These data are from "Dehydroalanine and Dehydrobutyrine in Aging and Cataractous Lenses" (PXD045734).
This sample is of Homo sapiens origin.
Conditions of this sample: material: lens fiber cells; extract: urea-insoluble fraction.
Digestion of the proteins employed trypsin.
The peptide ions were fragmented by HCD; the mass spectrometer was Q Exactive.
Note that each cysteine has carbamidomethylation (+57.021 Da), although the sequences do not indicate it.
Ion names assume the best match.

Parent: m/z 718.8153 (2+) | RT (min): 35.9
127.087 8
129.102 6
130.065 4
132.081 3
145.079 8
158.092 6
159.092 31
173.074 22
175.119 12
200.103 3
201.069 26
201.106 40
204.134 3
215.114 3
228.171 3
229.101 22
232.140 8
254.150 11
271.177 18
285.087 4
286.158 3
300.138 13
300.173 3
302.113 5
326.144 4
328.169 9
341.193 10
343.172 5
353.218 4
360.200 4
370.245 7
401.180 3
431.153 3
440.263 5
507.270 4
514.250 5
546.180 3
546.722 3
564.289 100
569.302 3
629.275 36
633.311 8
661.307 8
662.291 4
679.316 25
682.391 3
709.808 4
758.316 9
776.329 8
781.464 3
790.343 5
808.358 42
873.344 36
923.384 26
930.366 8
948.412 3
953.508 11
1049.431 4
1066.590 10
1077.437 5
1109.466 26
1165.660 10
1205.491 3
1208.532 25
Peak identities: no assignments
Likeliest peptide: unknown
Neutral mass: 1435.616 Da